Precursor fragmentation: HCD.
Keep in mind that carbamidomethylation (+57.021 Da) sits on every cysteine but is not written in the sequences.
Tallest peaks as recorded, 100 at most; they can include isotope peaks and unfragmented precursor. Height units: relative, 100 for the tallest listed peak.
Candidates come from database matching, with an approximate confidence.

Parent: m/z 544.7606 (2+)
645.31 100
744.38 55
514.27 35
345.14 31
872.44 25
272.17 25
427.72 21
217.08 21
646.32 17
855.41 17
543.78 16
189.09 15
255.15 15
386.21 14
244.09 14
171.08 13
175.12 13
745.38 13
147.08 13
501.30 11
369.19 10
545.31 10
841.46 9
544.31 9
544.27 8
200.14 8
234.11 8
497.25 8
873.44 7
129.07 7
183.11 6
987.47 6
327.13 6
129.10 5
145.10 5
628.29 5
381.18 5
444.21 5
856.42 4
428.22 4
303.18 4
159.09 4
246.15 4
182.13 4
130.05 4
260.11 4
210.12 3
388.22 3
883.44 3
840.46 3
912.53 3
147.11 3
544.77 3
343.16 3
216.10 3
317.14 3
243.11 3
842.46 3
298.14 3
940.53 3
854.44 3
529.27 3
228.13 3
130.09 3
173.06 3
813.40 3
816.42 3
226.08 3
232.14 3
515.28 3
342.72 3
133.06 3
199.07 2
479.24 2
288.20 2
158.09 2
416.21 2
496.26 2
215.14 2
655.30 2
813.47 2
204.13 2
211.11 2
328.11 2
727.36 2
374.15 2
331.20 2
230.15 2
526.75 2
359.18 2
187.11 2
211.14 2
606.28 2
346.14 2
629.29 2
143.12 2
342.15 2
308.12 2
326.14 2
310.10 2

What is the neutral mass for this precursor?
1087.507 Da, calculated as (m/z − 1.00728) × 2.

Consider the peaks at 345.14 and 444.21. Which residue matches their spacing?
Taking the difference yields 99.07, in agreement with valine (V), residue mass 99.07.

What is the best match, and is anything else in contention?
TDQVMQNPR (prob. 99%)

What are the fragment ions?
| m/z | ion |
|---|---|
| 158.09 | y1-17 |
| 175.12 | y1 |
| 189.09 | a2 |
| 199.07 | b2-18 |
| 200.14 | internal QV-28 |
| 216.10 | internal DQ-28 |
| 217.08 | b2 |
| 228.13 | internal QV |
| 243.11 | internal QN |
| 244.09 | internal DQ |
| 255.15 | y2-17 |
| 260.11 | internal MQ |
| 272.17 | y2 |
| 317.14 | a3 |
| 327.13 | b3-18 |
| 328.11 | b3-17 |
| 343.16 | internal DQV |
| 345.14 | b3 |
| 346.14 | b3 iso1 |
| 359.18 | internal QVM |
| 369.19 | y3-17 |
| 374.15 | internal MQN |
| 386.21 | y3 |
| 416.21 | a4 |
| 444.21 | b4 |
| 496.26 | y4-18 |
| 497.25 | y4-17 |
| 514.27 | y4 |
| 515.28 | y4 iso1 |
| 628.29 | y5-17 |
| 629.29 | y5-17 iso1 |
| 645.31 | y5 |
| 646.32 | y5 iso1 |
| 727.36 | y6-17 |
| 744.38 | y6 |
| 745.38 | y6 iso1 |
| 855.41 | y7-17 |
| 856.42 | y7-17 iso1 |
| 872.44 | y7 |
| 873.44 | y7 iso1 |
| 987.47 | y8 |

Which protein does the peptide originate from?
Nucleosome assembly protein 1-like 4 (NAP1L4, Q99733), residues 28 to 36.

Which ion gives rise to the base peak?
You are looking at y5 at m/z 645.31, which corresponds to the last 5 residues (MQNPR), charge 1+.